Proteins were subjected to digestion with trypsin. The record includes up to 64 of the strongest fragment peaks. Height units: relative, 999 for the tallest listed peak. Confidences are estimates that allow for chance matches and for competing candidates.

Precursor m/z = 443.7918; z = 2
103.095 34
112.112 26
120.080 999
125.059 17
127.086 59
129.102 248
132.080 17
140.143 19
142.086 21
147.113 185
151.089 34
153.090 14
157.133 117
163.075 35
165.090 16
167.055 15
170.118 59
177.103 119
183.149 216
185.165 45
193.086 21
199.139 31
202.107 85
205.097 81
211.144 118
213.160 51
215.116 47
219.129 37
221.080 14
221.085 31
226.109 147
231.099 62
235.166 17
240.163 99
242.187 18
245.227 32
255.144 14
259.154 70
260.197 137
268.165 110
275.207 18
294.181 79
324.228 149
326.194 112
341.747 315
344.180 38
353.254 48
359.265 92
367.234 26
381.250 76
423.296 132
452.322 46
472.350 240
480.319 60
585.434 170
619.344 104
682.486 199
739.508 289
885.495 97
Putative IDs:
- FGPILVLK, probability 0.50
- FGPIIVLK, probability 0.50
I/L variants: identical fragment masses.
Labelled peaks for the leading candidate: imm. F = 120.080; y1-H2O = 129.102; y1 = 147.113; a2 = 177.103; internal-PI-CO = 183.149; internal-LV-CO = 185.165; b2 = 205.097; internal-PI = 211.144; internal-LV = 213.160; y2-H2O = 242.187; y2 = 260.197; internal-GPI = 268.165; internal-PIL = 324.228; y6^2 = 341.747; y3 = 359.265; internal-GPIL = 381.250; internal-PILV = 423.296; y4 = 472.350; y5 = 585.434; y6 = 682.486; y7 = 739.508